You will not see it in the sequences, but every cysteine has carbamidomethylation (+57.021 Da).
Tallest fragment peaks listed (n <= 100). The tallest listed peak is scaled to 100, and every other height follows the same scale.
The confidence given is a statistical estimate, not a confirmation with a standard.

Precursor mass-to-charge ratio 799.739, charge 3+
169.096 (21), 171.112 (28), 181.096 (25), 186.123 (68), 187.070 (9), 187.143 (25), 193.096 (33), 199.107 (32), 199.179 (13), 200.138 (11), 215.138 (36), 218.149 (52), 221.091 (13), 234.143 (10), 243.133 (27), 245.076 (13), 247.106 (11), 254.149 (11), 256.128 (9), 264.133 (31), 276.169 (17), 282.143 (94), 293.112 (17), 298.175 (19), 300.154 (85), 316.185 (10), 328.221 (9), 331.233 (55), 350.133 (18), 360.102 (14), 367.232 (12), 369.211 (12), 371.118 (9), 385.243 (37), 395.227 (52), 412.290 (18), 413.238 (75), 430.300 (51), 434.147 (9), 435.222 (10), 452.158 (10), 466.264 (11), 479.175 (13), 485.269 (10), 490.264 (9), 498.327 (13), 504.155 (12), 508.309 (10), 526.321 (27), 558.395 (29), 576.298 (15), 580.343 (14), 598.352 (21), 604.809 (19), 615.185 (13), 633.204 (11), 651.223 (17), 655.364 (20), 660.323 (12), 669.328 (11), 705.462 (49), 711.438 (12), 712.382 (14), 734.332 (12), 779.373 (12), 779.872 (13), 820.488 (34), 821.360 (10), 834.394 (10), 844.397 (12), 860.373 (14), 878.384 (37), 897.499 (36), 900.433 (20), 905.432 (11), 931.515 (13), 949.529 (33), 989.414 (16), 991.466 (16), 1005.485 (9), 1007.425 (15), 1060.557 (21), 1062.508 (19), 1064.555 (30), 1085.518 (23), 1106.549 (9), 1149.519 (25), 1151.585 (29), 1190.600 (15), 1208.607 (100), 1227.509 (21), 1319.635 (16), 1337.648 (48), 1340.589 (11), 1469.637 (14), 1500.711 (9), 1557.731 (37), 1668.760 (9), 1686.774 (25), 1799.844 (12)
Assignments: 218.15 = y2 +AK; 331.23 = y3 +L; 430.30 = y4 +V; 558.40 = y5 +K; 705.46 = y6 +F; 820.49 = y7 +D; 949.53 = y8 +E; 1064.56 = y9 +D; 1151.59 = y10 +S; 576.30 = y10^2; 1208.61 = y11 +G; 604.81 = y11^2; 1337.65 = y12 +E; 669.33 = y12^2; 1500.71 = y13 +Y; 1557.73 = y14 +G; 779.37 = y14^2; 1686.77 = y15 +E; 1799.84 = y16 +I; 900.43 = y16^2; 1106.55 = y20^2; 186.12 = b2 +GK; 485.27 = b5 +PTT; 598.35 = b6 +I; 711.44 = b7 +I; 897.50 = b9 +EG; 1060.56 = b10 +Y; 200.14 = y2-H2O; 412.29 = y4-H2O; 931.52 = y8-H2O; 466.26 = y8-H2O^2; 1190.60 = y11-H2O; 1319.64 = y12-H2O; 660.32 = y12-H2O^2; 1668.76 = y15-H2O; 169.10 = b2-NH3; 580.34 = b6-H2O; 171.11 = internal-PT-CO; 181.10 = internal-PT-H2O; 187.07 = internal-EG; 187.14 = internal-TI-CO; 193.10 = internal-GY-CO; 199.11 = internal-PT; 215.14 = internal-TI; 221.09 = internal-GY; 243.13 = internal-IE; 245.08 = internal-DE; 276.17 = internal-FK; 282.14 = internal-PTT-H2O; 293.11 = internal-YE; 298.18 = internal-TTI-H2O; 300.15 = internal-PTT; 316.19 = internal-TTI; 328.22 = internal-TII; 350.13 = internal-EGY; 360.10 = internal-DED; 413.24 = internal-PTTI; 479.18 = internal-EGYE; 490.26 = internal-DFKV; 526.32 = internal-PTTII; 655.36 = internal-PTTIIE; 779.87 = y14^2 isotope
Potential peptides:
- GKPTTIIEGYEGSDEDFKVLAK [99%]
Mods: none | Molecular formula: C107H169N25O37 | Explained intensity: 73% | Backbone bonds with an ion: 17 of 21 | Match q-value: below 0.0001 | Source protein: Translation initiation factor 1 (eIF-1/SUI1) (Fjoh_2838, A5FG13) | Location: 46-67 | Protein's organism: Flavobacterium johnsoniae | Measured neutral mass: 2396.195 Da

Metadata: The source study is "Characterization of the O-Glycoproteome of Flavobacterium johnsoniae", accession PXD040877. Origin (species): Flavobacterium johnsoniae UW101. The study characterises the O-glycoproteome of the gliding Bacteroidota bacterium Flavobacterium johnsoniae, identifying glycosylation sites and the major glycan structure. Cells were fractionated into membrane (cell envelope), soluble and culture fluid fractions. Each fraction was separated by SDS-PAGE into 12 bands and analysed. Experimental condition: strain: UW101; material: soluble fraction; extract: SDS-PAGE gel bands, trypsin digest. The digesting enzyme was trypsin. Instrument of acquisition: Orbitrap Fusion Lumos.